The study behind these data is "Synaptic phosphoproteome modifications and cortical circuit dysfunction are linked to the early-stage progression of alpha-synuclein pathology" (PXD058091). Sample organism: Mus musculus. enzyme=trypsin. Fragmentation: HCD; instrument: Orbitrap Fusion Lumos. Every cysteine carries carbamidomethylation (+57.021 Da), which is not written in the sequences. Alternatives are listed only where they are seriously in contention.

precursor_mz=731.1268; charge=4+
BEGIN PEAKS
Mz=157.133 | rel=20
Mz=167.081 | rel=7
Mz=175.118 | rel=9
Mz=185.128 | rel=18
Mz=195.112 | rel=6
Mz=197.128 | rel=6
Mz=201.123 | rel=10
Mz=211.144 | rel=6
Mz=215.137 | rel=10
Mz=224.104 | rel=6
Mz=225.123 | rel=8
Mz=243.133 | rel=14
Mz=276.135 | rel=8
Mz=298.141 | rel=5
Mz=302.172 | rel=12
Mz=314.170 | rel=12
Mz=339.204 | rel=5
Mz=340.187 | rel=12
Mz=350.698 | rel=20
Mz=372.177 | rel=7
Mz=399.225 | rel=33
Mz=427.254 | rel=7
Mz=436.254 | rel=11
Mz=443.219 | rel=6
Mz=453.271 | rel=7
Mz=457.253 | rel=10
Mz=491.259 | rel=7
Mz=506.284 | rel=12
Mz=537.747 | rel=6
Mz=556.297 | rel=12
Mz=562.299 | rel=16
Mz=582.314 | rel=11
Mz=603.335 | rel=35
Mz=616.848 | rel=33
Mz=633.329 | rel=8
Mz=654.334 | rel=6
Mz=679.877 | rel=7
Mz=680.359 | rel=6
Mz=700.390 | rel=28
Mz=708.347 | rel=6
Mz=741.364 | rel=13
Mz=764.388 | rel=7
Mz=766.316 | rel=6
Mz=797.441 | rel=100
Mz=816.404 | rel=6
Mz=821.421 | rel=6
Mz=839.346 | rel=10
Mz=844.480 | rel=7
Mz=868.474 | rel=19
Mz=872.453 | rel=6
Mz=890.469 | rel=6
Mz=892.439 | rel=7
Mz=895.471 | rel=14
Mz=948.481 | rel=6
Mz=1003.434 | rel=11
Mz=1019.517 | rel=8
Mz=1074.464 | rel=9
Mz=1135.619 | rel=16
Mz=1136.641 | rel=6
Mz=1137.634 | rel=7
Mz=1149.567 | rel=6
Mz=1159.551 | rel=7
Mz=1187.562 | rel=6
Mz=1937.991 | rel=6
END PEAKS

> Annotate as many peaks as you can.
{"175.118": "y1", "506.284": "y4", "603.335": "y5", "302.172": "y5++", "700.390": "y6", "350.698": "y6++", "797.441": "y7", "399.225": "y7++", "868.474": "y8", "1135.619": "y11", "616.848": "y12++", "764.388": "y15++", "185.128": "b2", "314.170": "b3", "427.254": "b4", "556.297": "b5", "895.471": "b8", "679.877": "y14-H3PO4++", "157.133": "a2", "195.112": "int. PP", "201.123": "int. SL", "211.144": "int. PL", "215.137": "int. LE-CO", "225.123": "int. LE-H2O", "243.133": "int. LE", "339.204": "int. PGLA", "340.187": "int. LEP", "372.177": "int. ELE", "436.254": "int. PPGLA", "453.271": "int. LEPL", "582.314": "int. PLELE"}

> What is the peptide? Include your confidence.
1. ALELEPLELEGSLAGS(+79.97)PPGLAPPPPPHR: 95%